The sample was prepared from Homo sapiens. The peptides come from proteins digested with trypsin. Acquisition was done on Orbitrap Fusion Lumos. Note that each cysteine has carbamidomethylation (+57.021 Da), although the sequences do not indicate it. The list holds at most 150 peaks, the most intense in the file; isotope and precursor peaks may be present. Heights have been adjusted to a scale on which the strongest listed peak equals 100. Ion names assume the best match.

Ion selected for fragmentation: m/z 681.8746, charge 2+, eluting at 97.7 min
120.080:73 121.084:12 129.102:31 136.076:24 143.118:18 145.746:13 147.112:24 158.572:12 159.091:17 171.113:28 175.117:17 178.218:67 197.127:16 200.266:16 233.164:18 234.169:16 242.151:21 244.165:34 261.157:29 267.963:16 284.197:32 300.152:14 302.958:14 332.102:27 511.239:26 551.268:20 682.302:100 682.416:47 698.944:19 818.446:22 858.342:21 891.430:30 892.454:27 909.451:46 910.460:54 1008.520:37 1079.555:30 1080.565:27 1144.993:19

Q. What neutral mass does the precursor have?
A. 1361.735 Da, the result of (m/z minus 1.00728) times 2.

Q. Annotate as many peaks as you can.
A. 147.112 y1, 244.165 y2, 551.268 y4, 909.451 y8, 1008.520 y9, 1079.555 y10, 171.113 b2, 284.197 b3, 129.102 y1-H2O, 891.430 y8-H2O, 143.118 a2, 120.080 imm(F), 121.084 imm(F) 13C, 1080.565 y10 13C

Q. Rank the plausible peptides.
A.
1. AVIAVGSLTCFPK [confident]

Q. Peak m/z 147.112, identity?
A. m/z 147.112 is labelled y1, which refers to the last residue (K), charge 1+.

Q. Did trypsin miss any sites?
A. No, none.